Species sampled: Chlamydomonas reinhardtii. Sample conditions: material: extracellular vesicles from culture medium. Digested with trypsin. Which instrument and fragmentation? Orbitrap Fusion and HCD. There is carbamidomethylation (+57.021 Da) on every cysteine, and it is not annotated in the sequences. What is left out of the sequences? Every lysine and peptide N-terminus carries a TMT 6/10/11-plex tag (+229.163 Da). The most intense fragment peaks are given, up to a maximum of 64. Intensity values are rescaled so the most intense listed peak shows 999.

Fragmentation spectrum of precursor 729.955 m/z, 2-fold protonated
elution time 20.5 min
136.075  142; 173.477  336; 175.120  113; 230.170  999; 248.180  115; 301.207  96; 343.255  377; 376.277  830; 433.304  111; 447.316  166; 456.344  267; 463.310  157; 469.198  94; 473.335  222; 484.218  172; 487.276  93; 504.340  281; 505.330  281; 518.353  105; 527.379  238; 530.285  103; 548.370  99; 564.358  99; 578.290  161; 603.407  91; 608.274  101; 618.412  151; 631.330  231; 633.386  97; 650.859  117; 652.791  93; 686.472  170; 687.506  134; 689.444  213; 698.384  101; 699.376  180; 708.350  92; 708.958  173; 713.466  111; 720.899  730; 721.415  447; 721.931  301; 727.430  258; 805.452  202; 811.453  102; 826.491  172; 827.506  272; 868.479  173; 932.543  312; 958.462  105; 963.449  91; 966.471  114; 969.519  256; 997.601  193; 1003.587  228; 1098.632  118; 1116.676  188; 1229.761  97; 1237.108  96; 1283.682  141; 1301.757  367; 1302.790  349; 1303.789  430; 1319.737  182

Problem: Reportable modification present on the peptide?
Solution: Negative.

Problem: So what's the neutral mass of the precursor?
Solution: Applying (m/z − 1.00728) × 2 yields 1457.895 Da.

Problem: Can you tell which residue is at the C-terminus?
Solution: Lysine, written K.

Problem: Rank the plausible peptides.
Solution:
#1 LLAGGSVNAAK, probability 0.99

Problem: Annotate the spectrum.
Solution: 376.277 y1; 447.316 y2; 518.353 y3; 932.543 y8; 1003.587 y9; 1116.676 y10; 343.255 b1; 456.344 b2; 527.379 b3; 827.506 b7; 1098.632 y10-18; 230.170 intact tag

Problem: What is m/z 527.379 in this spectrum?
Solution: The identity of the m/z 527.379 peak is b3: the first 3 residues (LLA), charge 1+.

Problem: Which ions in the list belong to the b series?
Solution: b1, b2, b3 and b7.